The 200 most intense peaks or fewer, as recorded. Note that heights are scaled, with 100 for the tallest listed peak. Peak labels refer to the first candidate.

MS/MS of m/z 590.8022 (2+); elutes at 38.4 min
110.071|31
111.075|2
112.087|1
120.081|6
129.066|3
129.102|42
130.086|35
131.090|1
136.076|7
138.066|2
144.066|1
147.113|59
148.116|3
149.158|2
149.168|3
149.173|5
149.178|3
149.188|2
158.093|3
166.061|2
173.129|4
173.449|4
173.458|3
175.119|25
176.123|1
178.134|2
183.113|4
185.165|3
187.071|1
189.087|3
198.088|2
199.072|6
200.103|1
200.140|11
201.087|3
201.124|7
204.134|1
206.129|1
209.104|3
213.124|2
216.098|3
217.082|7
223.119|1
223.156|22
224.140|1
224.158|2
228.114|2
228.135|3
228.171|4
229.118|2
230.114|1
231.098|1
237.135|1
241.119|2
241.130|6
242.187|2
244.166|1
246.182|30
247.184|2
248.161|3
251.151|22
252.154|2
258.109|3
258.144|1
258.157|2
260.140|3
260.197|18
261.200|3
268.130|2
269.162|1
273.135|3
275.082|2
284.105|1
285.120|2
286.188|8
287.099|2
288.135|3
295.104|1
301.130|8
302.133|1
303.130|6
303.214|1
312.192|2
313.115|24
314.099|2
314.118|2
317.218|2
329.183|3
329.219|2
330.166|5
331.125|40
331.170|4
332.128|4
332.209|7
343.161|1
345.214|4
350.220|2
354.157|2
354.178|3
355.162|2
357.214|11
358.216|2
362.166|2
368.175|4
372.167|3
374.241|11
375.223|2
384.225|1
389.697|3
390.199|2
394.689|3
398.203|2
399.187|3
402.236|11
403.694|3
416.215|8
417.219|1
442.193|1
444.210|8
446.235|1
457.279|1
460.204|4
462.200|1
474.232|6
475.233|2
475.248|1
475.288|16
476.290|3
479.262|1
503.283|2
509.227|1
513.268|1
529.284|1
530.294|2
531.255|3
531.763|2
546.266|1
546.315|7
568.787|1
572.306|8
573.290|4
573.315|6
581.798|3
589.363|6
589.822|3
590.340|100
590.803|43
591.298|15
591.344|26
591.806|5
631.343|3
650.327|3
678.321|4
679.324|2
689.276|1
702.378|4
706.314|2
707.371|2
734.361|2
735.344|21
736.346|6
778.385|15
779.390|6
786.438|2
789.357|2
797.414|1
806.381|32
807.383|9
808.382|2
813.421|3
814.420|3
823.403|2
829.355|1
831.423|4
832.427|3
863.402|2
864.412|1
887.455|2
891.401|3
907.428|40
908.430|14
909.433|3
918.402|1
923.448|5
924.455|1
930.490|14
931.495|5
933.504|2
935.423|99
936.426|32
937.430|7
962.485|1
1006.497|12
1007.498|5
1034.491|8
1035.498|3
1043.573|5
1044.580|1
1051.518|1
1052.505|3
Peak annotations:
935.423: b(9)
147.113: y(1)
590.803: p++
129.102: y(1)-H2O
907.428: a(9)
130.086: y(1)-NH3
806.381: b(8)
936.426: b(9) M+1
246.182: y(2)
735.344: b(7)
778.385: a(8)
908.430: a(9) M+1
1006.497: a(10)
357.214: y(3)-H2O
807.383: b(8) M+1
1034.491: b(10)
937.430: b(9) M+2
474.232: b(4)
120.081: F immonium
241.130: b(2)-NH3
779.390: a(8) M+1
736.346: b(7) M+1
1007.498: a(10) M+1
923.448: y(9)
678.321: b(6)
368.175: b(7)++
228.171: y(2)-H2O
403.694: b(8)++
581.798: p-H2O++
531.255: b(5)
650.327: a(6)
1035.498: b(10) M+1
148.116: y(1) M+1
909.433: a(9) M+2
258.109: int GAE
394.689: b(8)-H2O++
247.184: y(2) M+1
789.357: b(8)-NH3
358.216: y(3)-H2O M+1
808.382: b(8) M+2
258.157: b(2)
679.324: b(6) M+1
375.223: y(3)
503.283: y(5)
475.233: b(4) M+1
707.371: y(7)
918.402: b(9)-NH3
446.235: a(4)
131.090: y(1)-NH3 M+1
924.455: y(9) M+1
112.087: R-NH3 immonium
Leading candidate: TRSEGFGAEVK
Estimated probability: 0.99
Elemental formula: C50H81N15O18; Monoisotopic mass: 1179.5884 Da; Mass error: +1.2 ppm; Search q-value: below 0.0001; Taxon: Fusobacterium nucleatum; Precursor neutral mass: 1179.590 Da; Order not fixed by the main ion series: T1-R2, S3-E4

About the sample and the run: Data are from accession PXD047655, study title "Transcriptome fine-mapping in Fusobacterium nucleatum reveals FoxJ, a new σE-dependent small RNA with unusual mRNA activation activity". Sample source (organism): Fusobacterium nucleatum subsp. nucleatum ATCC 23726. Conditions of this sample: strain: ATCC 23726; material: cells; genome: NZ_CP028109.1. Proteolysis was carried out with trypsin. MS2 spectra: HCD, acquired on Orbitrap Fusion.